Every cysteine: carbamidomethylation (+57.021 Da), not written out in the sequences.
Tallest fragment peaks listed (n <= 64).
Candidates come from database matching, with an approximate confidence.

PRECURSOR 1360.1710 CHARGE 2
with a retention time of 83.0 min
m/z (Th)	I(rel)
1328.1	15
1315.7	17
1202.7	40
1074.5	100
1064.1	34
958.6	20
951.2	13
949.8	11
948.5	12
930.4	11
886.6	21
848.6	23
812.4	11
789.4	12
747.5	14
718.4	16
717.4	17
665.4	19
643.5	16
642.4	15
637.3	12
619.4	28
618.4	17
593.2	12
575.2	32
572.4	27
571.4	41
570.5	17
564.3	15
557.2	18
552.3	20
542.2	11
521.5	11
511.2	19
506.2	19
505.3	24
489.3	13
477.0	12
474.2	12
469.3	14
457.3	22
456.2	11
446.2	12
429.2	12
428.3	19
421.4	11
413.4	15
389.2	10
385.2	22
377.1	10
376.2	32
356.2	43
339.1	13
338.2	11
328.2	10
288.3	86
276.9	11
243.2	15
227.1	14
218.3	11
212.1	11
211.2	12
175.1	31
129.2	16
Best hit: EM(+15.99)GSATPEEPVLFIKPETALCDIR, probability 99%
Formula: C118H191N29O40S2; Calculated monoisotopic mass: 2718.3245 Da; Error: +1.1 ppm; Bonds covered: 10 of 23; Observed mass: 2718.327 Da; Order not fixed by the main ion series: E1-T6, P7-E8, P10-F13, P16-E17, A19-D22
Peaks accounted for: 175.1 y1, 288.3 y2, 385.2 y3-H2O, 474.2 b5-H2O, 575.2 b6-H2O, 593.2 b6, 747.5 y6, 848.6 y7, 886.6 y15++, 930.4 b9-H2O, 951.2 y16++, 1064.1 y18++, 1074.5 y9, 1202.7 y10, 1315.7 y11

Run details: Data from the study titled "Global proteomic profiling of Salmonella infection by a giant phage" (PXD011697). The sample was taken from Salmonella phage SPN3US. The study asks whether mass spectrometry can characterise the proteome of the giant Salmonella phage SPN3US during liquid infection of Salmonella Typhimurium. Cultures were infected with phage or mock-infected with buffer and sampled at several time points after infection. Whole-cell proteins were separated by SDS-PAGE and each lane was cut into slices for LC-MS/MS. Recorded for this sample: material: cells; medium: M9CA medium with glucose. The peptides result from digestion with trypsin. Spectrometer: Orbitrap Fusion Lumos. Fragment masses are of low resolution, good to about 0.5 m/z.